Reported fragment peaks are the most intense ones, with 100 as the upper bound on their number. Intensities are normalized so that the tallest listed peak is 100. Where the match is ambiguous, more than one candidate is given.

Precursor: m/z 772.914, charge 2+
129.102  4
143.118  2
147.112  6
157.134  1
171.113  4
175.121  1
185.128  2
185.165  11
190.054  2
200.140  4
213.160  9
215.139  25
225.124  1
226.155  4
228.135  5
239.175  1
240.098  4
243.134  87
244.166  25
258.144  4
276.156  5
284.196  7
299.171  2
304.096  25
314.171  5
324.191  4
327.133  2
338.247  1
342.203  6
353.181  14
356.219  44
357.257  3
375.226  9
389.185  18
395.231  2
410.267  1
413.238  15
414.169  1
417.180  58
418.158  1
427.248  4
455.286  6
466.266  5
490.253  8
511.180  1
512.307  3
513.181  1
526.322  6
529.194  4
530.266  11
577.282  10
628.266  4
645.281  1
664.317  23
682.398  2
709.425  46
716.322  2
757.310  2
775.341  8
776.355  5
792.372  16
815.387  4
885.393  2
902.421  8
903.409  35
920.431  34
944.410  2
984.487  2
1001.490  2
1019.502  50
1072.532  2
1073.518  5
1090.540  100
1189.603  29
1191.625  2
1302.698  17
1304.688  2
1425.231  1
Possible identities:
* LELVAVQQSSDVEK (almost certain, 99%)
Modifications: none
Matched intensity: 69%
Backbone bonds with an ion: 12 of 13
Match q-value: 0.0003
Taxon: Trichoplusia ni
Residues whose order the peaks leave open: L1-E2
Fragment matches: y1-H2O at 129.102; internal-VA-CO at 143.118; y1 at 147.112; internal-VA at 171.113; internal-LV-CO at 185.165; internal-VQ-CO at 200.140; internal-LV at 213.160; a2 at 215.139; b2-H2O at 225.124; internal-VQ at 228.135; b2 at 243.134; y2-H2O at 258.144; y2 at 276.156; internal-LVA at 284.196; internal-AVQ at 299.171; internal-ELV-H2O at 324.191; internal-ELV at 342.203; b3 at 356.219; y3 at 375.226; internal-ELVA at 413.238; internal-QSSD at 418.158; b4 at 455.286; y4 at 490.253; b5 at 526.322; y5 at 577.282; y6 at 664.317; y7-NH3 at 775.341; y7 at 792.372; y8-H2O at 902.421; y8-NH3 at 903.409; y8 at 920.431; y9-H2O at 1001.490; y9 at 1019.502; y10-H2O at 1072.532; y10-NH3 at 1073.518; y10 at 1090.540; y11 at 1189.603; y12 at 1302.698

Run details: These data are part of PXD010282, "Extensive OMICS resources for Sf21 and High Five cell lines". Species in the dataset: Spodoptera frugiperda and Trichoplusia ni. Experimental condition: strain: High Five; material: cells; extract: tryptic peptides, high pH reversed-phase prefractionated; method: MaxQuant Andromeda peak list, HCD FTMS. The protease used was trypsin. Fragment peaks have been charge-reduced to 1+ wherever their charge could be determined.